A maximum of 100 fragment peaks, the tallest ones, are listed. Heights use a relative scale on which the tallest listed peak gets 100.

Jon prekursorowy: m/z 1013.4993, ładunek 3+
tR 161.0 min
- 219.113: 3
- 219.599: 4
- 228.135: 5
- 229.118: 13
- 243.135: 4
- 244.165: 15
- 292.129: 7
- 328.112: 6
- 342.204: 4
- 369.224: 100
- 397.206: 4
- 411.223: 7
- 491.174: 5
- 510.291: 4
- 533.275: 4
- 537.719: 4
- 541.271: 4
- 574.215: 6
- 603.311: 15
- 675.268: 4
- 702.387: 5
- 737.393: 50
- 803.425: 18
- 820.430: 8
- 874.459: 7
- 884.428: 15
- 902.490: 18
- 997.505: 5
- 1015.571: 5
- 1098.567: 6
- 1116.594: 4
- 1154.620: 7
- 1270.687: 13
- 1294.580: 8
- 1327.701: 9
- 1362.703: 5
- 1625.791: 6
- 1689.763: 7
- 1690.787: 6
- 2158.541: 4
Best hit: DLLSVFQAYQLAPDDYTTLM(ox)PVGDPPR
Probability: 90%
Modified residues: oxidation on M20
Elemental formula: C137H208N32O44S
Precursor mass error: +0.6 ppm
Matched intensity: 64%
Bonds covered: 11 of 26
Protein match: Epithelial splicing regulatory protein 2 (Esrp2, Q8K0G8)
Organism: Mus musculus
Residues the ladder does not order: D1-L2, S4-Q7, Y9-A12, P13-T17, P21-V22, G23-D24, P25-R27
Peak labels:
| m/z | ion |
|---|---|
| 369.224 | y3 +PPR |
| 541.271 | y5 +GD |
| 737.393 | y7 +PV |
| 884.428 | y8 +M(ox) |
| 997.505 | y9 +L |
| 1098.567 | y10 +T |
| 1689.763 | y15 |
| 229.118 | b2 +DL |
| 342.204 | b3 +L |
| 803.425 | b7 |
| 874.459 | b8 +A |
| 820.430 | y8-CH4SO |
| 411.223 | b4-H2O |
| 510.291 | b5-H2O |
| 292.129 | internal-YQ |
| 328.112 | internal-PDD |
| 397.206 | internal-LAPD |
| 491.174 | internal-PDDY |

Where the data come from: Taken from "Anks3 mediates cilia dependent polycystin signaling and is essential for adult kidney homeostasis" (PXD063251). Material from Mus musculus was analysed. Sample conditions: strain: Pkd1 flox/flox; Pax8rtTA; TetOCre; material: primary kidney cell culture; extract: anti-Anks3 immunoprecipitate, 75 kDa gel band. Protease: trypsin. MS used: Q Exactive Plus.